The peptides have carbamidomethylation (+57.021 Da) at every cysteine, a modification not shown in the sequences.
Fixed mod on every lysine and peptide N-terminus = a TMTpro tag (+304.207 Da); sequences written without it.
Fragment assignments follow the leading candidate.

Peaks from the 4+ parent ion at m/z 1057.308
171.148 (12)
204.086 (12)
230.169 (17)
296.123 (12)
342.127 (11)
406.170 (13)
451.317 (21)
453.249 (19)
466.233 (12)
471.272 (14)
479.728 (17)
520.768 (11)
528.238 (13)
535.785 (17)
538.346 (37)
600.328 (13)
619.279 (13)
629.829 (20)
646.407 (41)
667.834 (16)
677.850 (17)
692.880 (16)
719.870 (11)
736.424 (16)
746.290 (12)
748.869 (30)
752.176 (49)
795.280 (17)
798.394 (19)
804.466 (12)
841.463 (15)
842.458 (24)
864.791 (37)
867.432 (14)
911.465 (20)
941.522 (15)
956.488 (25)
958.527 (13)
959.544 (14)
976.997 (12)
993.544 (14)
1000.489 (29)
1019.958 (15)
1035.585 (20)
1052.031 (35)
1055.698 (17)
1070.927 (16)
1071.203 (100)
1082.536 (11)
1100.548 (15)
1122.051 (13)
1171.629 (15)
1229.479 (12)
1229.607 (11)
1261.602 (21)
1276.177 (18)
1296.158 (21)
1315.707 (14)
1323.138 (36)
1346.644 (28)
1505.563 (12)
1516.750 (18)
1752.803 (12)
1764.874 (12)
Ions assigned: 451.317 y1, 842.458 y4, 941.522 y5, 471.272 y5++, 535.785 y6++, 1171.629 y7, 956.488 y30++++, 646.407 b3, 959.544 b6, 1315.707 b9
ID: VELPSEEQVSGSQGPSEEKPAPLATEVFDEK (90%)
Modified residues: only the fixed ones; Formula: C167[13C]21H300N38[15N]6O64; Intensity explained: 16%; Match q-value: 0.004; Protein match: A-kinase anchor protein 12 (AKAP12, Q02952); Taxon: Homo sapiens; Measured neutral mass: 4225.203 Da; Residues whose order the peaks leave open: E2-L3, P4-E6, E7-V9, S10-A24, F28-E30

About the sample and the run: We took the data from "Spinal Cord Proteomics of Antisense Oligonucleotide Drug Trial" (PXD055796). Species of origin: Homo sapiens. Conditions of this sample: run type: fraction series; material: spinal cord tissue; extract: high-pH reversed-phase peptide fraction; fraction: 62. For digestion, trypsin was used. For these measurements the instrument was Orbitrap Astral and fragmentation was done by HCD.